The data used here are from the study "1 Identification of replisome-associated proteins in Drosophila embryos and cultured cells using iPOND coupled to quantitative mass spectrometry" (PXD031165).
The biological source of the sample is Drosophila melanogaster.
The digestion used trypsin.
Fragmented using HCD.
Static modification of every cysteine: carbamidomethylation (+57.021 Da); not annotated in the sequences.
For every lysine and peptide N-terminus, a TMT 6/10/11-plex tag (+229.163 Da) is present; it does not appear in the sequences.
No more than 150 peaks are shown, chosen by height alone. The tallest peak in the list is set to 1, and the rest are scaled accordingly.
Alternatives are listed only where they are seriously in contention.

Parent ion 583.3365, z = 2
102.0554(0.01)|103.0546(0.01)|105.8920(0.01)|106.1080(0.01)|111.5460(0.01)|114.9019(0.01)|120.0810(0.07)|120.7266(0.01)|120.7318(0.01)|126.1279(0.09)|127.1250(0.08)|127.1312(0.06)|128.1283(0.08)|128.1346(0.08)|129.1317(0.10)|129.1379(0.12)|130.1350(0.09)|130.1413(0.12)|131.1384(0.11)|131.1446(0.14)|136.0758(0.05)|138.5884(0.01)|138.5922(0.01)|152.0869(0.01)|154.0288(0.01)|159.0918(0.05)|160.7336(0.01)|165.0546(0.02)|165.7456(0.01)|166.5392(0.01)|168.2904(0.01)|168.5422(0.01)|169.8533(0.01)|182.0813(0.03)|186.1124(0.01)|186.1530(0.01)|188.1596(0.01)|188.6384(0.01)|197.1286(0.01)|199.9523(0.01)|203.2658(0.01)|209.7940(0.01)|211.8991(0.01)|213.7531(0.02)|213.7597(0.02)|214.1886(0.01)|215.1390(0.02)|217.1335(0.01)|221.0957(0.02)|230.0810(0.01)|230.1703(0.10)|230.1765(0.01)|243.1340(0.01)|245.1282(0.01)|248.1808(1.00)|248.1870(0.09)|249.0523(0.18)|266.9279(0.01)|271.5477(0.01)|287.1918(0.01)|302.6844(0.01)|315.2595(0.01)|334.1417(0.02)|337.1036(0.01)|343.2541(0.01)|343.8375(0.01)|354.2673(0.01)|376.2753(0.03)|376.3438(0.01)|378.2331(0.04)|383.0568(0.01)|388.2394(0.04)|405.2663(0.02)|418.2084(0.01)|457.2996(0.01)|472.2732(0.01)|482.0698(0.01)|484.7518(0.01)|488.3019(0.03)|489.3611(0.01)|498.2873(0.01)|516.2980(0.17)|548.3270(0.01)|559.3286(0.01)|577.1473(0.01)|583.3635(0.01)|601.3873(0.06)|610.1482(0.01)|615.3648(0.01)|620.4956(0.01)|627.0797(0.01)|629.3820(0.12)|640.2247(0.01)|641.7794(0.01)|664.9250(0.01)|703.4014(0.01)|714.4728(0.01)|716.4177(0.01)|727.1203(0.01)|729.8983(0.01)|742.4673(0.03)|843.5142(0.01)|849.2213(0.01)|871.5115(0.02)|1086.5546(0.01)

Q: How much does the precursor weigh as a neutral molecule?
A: Neutral mass: 1164.658 Da; formula: (m/z − 1.00728) × 2.

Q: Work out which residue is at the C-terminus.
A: Tyrosine, Y.

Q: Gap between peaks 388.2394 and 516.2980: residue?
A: The interval measures 128.0586 and matches glutamine (Q), residue mass 128.0586.

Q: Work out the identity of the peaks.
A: 182.0813: y(1), 287.1918: b(1), 388.2394: b(2), 516.2980: b(3), 629.3820: b(4), 742.4673: b(5), 871.5115: b(6), 498.2873: b(3)-H2O, 488.3019: a(3), 601.3873: a(4), 714.4728: a(5), 843.5142: a(6), 102.0554: imm E, 136.0758: imm Y, 230.1703: intact tag, 126.1279: reporter, 127.1250: reporter, 127.1312: reporter, 128.1283: reporter, 128.1346: reporter, 129.1317: reporter, 129.1379: reporter, 130.1350: reporter, 130.1413: reporter, 131.1384: reporter, 131.1446: reporter

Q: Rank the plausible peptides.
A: GTQLLEIY (prob. 99%)

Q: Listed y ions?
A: y1.

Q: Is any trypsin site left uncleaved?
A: No.